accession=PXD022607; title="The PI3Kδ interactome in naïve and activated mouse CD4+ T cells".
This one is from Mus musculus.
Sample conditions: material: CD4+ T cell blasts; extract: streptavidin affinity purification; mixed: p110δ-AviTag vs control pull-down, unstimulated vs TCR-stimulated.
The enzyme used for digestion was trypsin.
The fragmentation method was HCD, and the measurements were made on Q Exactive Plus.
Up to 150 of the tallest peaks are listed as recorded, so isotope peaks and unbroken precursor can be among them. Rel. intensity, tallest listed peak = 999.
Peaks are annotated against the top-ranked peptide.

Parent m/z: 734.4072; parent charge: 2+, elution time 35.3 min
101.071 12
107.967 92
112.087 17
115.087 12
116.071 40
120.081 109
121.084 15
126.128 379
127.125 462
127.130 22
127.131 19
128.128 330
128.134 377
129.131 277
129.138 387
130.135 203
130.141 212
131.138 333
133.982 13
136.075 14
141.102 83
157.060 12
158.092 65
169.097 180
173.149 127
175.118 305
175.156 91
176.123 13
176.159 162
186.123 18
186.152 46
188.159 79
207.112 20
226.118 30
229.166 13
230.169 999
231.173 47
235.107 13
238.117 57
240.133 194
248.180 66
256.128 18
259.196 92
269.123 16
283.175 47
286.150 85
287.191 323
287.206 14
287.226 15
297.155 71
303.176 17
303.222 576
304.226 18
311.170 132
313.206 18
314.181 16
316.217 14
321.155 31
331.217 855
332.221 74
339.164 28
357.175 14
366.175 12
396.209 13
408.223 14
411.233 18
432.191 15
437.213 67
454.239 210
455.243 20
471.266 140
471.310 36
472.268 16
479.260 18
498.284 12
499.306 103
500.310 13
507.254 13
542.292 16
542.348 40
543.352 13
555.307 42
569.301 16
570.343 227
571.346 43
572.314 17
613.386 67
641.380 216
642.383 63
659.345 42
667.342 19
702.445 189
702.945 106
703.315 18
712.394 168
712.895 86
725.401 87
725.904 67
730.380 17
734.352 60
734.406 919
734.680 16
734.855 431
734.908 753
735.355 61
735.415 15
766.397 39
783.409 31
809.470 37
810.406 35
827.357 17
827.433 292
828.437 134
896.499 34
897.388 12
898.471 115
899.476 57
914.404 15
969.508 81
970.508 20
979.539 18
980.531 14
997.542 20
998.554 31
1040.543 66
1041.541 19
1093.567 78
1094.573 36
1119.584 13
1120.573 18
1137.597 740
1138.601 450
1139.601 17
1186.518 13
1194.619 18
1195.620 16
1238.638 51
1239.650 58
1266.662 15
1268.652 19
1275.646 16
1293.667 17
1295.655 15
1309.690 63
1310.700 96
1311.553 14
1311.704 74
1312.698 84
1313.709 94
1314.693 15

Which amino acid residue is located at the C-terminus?
Residue: arginine (R).

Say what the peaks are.
175.12 → y1 +R
303.18 → y2 +Q
471.27 → y4 +PA
572.31 → y5 +T
659.35 → y6 +S
730.38 → y7 +A
827.43 → y8 +P
898.47 → y9 +A
969.51 → y10 +A
1040.54 → y11 +A
1137.60 → y12 +P
569.30 → y12^2
331.22 → b1 +(+229.16)-T
499.31 → b3 +PA
570.34 → b4 +A
641.38 → b5 +A
809.47 → b7 +PA
896.50 → b8 +S
997.54 → b9 +T
158.09 → y1-NH3
286.15 → y2-NH3
454.24 → y4-NH3
810.41 → y8-NH3
1119.58 → y12-H2O
1120.57 → y12-NH3
979.54 → b9-H2O
303.22 → a1
471.31 → a3
542.35 → a4
613.39 → a5
725.40 → precursor-H2O^2
734.41 → precursor^2
141.10 → int PA-CO
169.10 → int PA
238.12 → int PAS-H2O
240.13 → int PAA
256.13 → int PAS
297.16 → int PAQ
311.17 → int PAAA
357.18 → int PAST
408.22 → int PAAAP
479.26 → int PAAAPA
101.07 → imm(Q)
112.09 → imm(R-NH3)
230.17 → intact tag
126.13 → reporter
127.13 → reporter
127.13 → reporter
127.13 → reporter
128.13 → reporter
128.13 → reporter
129.13 → reporter
129.14 → reporter
130.14 → reporter
130.14 → reporter
131.14 → reporter
176.12 → y1 iso1
231.17 → intact tag iso1
304.23 → a1 iso1
332.22 → b1 iso1
455.24 → y4-NH3 iso1
472.27 → y4 iso1
500.31 → b3 iso1
543.35 → a4 iso1
571.35 → b4 iso1
642.38 → b5 iso1
725.90 → precursor-H2O^2 iso1
734.91 → precursor^2 iso1
735.42 → precursor^2 iso2
828.44 → y8 iso1
899.48 → y9 iso1
970.51 → y10 iso1
1041.54 → y11 iso1
1138.60 → y12 iso1
1139.60 → y12 iso2

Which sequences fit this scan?
(+229.16)-TPAAAPASTPAQR
P(correct): 99%

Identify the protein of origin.
DNA repair protein XRCC1 (Xrcc1, Q60596), residues 281 to 293.

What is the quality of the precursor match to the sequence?
That is an error of -3.1 ppm, since the calculated m/z is 734.4095.

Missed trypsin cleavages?
No, none.